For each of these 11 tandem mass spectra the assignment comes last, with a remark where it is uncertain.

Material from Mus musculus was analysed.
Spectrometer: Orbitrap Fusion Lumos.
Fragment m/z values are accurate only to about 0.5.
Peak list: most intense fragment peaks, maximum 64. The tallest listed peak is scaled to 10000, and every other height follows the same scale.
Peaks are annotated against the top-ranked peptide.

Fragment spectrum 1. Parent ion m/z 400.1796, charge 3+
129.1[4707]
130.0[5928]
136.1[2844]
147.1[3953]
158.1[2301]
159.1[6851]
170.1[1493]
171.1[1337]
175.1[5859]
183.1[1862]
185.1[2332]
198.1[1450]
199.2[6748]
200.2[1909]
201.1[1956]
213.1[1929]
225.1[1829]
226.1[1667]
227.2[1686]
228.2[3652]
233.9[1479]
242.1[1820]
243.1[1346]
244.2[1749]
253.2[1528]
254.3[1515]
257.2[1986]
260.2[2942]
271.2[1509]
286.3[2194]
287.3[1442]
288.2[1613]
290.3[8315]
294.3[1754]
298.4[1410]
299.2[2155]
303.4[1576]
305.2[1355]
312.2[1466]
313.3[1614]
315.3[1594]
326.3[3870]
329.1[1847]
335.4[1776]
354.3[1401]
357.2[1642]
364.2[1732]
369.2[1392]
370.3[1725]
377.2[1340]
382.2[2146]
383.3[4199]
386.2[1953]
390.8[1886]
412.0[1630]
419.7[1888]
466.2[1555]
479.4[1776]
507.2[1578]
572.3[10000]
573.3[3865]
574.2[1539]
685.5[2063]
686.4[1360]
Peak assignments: y1 +K (147.1); y2 +L (260.2); y3(2+) +G (159.1); y7(2+) (364.2); b2 +EA (201.1); y1-18 (129.1); y4-98 (386.2); b2-18 (183.1); b4 or y7-98(2+) (315.3)
Interpretation: EAGGRGDAS[+79.9663]GLK picked at isotope +1 (favoured); else IVS[+79.9663]GNDLDASK (outside chance)
Measured neutral mass: 1197.517 Da (M+1 peak)

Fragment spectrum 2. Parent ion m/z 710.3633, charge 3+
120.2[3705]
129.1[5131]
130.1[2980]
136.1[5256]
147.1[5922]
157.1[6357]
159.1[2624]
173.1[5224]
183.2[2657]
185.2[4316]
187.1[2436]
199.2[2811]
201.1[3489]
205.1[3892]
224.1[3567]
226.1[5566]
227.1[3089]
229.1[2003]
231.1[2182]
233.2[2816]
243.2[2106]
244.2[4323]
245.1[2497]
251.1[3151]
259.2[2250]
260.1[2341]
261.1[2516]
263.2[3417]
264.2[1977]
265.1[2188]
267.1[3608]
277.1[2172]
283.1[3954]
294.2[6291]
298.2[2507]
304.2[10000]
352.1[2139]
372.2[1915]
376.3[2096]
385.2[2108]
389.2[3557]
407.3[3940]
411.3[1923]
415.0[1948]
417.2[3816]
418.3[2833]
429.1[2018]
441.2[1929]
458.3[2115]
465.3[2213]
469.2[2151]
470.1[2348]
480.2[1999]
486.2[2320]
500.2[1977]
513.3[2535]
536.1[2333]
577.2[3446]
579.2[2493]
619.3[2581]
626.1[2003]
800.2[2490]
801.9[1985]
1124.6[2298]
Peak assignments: no assignments
Interpretation: no peptide assigned
Measured neutral mass: 2128.068 Da

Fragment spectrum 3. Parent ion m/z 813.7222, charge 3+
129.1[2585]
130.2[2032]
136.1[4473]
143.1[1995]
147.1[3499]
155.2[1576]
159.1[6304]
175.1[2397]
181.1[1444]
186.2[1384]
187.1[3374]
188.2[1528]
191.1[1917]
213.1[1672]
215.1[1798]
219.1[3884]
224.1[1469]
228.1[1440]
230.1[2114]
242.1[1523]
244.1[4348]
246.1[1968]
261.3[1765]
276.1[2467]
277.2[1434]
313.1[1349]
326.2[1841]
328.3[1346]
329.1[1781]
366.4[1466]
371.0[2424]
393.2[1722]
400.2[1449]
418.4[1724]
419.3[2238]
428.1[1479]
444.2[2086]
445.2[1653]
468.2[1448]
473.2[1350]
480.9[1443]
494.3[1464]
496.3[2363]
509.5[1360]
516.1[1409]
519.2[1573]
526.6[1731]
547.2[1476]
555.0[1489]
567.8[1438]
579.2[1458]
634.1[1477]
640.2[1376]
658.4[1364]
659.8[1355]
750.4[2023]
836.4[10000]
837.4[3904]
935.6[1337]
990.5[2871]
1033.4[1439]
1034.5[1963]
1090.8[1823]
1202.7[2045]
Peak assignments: no assignments
Interpretation: unidentified
Measured neutral mass: 2438.145 Da

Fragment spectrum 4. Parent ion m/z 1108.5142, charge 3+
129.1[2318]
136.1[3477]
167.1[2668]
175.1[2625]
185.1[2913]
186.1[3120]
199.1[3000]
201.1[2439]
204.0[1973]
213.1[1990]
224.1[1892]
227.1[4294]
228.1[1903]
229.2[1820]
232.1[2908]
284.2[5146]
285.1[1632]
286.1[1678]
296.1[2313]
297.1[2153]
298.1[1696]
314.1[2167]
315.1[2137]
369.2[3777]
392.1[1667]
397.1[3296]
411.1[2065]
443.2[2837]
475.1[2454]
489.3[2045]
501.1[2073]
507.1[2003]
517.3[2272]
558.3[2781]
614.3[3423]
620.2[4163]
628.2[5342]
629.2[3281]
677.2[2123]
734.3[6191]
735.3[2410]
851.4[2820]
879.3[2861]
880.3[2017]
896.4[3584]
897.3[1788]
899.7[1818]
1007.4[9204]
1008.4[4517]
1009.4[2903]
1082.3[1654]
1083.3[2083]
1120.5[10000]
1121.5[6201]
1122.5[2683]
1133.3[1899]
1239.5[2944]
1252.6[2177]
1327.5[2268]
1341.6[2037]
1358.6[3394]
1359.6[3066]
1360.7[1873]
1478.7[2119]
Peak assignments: no assignments
Interpretation: no confident match
Measured neutral mass: 3322.521 Da

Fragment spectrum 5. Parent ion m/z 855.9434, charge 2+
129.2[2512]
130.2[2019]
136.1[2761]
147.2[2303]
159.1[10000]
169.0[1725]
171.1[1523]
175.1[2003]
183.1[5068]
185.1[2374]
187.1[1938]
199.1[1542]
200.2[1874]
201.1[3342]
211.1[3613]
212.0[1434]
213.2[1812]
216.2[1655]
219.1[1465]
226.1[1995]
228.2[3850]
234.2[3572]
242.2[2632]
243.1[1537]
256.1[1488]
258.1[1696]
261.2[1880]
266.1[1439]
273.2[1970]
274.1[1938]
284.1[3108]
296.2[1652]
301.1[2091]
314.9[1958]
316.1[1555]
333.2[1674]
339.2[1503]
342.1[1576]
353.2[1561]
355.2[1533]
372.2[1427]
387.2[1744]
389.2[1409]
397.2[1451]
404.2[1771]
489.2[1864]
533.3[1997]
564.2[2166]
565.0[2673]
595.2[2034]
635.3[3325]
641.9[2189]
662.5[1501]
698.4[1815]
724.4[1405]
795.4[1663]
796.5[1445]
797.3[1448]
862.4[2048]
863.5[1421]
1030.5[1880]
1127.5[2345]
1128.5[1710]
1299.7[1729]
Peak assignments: y1 +K (147.2); y2 +H (284.1); y3 +L (397.2); y7 (862.4); y9 +HQ (1127.5); b2 +EA (201.1); y1-18 (129.2); y2-18 (266.1); b2-18 (183.1); b3-18 (296.2); y7+i (863.5); y9+i (1128.5)
Interpretation: EALIRHQQLS[+79.9663]GLHK picked at isotope +1 (favoured); else EALIRHQ[+0.9840]QLS[+79.9663]GLHK (outside chance); else EALIRHQQ[+0.9840]LS[+79.9663]GLHK (outside chance)
Measured neutral mass: 1709.872 Da (M+1 peak)

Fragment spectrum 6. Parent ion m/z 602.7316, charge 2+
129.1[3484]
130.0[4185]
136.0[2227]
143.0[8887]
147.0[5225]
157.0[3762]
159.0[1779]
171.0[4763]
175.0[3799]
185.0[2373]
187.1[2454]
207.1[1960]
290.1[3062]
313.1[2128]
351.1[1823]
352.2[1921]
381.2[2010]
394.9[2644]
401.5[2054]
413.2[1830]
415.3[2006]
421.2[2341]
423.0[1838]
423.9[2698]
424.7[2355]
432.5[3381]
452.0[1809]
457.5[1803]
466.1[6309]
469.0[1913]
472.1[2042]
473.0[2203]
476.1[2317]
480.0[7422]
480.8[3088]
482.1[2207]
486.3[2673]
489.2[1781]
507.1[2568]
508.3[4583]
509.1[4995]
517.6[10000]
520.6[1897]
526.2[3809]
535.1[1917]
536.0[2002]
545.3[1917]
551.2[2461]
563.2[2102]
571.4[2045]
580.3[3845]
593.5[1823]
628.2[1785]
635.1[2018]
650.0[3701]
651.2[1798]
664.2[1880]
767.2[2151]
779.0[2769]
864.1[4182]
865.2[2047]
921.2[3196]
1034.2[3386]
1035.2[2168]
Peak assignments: no assignments
Interpretation: unidentified
Measured neutral mass: 1203.449 Da

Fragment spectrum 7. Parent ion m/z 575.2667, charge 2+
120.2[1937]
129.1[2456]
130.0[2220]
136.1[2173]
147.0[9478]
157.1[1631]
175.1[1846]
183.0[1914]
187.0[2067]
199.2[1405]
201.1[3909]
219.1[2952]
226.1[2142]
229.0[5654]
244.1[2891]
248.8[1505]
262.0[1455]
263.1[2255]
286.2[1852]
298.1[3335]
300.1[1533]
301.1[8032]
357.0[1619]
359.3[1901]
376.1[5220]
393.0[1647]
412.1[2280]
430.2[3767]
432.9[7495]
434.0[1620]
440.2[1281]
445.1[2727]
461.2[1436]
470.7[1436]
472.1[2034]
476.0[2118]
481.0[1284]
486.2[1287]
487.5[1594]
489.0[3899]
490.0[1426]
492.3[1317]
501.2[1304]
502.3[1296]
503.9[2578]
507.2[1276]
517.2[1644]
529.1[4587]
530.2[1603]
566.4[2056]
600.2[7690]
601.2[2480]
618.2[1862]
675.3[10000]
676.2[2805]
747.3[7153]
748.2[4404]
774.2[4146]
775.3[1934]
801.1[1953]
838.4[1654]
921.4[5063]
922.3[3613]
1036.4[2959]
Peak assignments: no assignments
Interpretation: no peptide assigned
Measured neutral mass: 1148.519 Da

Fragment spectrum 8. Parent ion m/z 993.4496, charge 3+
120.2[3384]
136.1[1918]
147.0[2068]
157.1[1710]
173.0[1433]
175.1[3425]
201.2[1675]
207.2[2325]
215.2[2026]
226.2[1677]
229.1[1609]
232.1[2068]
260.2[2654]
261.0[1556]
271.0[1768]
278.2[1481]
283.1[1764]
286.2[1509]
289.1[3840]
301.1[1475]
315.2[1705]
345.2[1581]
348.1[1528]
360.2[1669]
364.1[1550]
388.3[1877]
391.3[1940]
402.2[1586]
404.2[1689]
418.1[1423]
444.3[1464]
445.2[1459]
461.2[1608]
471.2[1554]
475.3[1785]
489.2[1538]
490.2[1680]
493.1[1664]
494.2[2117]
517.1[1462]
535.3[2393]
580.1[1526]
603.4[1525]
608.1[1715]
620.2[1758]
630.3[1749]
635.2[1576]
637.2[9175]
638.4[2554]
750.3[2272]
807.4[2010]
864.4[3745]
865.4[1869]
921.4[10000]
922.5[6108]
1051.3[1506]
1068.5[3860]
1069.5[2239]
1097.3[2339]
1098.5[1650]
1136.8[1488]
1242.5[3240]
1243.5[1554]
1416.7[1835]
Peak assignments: no assignments
Interpretation: not identified
Measured neutral mass: 2977.327 Da

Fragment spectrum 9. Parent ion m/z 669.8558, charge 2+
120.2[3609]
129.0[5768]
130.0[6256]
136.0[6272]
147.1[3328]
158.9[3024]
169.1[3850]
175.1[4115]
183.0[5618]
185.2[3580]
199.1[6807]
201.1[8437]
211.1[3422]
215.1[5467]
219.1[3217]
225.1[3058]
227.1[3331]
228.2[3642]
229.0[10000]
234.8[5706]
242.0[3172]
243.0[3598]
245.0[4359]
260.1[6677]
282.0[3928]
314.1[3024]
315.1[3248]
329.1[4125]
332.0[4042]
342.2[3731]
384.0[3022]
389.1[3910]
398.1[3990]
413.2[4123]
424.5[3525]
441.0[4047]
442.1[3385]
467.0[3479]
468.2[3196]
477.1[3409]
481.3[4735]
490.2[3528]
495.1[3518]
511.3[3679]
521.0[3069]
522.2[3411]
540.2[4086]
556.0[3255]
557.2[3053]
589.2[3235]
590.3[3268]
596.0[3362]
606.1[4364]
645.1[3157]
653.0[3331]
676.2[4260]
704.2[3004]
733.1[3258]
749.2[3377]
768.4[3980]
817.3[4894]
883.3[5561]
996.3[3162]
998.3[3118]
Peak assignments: y1 +K (147.1); y2 +I (260.1); y3 +E (389.1); y4 +T (490.2); y6 +MF (768.4); y7 +D (883.3); y8 +L (996.3); b2 +LD (229.0); b3 +I (342.2); b2-18 (211.1); a2 (201.1); a3 (314.1); F immonium (120.2)
Interpretation: LDILDMFTEIK picked at isotope +1 (probable)
Theoretical neutral mass: 1336.6948 Da
Measured neutral mass: 1337.697 Da (M+1 peak)
Order not shown by the fragments: L1-D2, M6-F7

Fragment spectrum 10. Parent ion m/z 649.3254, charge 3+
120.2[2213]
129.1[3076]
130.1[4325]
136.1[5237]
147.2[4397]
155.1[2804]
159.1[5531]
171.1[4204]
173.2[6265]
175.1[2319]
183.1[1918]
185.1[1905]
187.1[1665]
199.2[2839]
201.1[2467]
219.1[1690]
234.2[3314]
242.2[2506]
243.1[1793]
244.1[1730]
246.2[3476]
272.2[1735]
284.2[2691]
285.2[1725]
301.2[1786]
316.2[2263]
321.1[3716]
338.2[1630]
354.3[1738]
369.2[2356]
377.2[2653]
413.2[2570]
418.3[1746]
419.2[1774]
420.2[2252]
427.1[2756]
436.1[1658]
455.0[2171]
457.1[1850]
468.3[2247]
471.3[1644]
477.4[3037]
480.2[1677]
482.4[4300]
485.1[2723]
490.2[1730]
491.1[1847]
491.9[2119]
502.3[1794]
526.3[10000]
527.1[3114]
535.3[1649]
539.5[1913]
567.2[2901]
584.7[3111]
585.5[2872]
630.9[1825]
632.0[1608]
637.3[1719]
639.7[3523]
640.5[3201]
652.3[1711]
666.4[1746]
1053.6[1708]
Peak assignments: no assignments
Interpretation: not identified
Measured neutral mass: 1944.954 Da

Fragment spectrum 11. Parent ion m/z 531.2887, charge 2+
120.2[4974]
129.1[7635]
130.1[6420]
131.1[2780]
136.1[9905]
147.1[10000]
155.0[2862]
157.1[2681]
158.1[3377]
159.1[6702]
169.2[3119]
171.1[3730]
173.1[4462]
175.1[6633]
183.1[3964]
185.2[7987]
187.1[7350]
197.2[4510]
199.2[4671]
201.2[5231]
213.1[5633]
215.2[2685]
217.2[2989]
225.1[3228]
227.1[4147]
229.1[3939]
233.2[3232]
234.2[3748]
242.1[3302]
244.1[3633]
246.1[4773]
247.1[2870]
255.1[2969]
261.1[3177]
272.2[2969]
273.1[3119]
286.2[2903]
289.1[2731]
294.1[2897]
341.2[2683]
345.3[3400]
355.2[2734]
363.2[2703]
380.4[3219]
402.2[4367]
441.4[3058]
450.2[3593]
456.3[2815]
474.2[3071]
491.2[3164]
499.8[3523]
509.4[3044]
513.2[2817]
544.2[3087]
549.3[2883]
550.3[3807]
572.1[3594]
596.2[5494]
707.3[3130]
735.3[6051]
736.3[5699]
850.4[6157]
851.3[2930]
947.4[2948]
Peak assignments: no assignments
Interpretation: no peptide assigned
Measured neutral mass: 1060.563 Da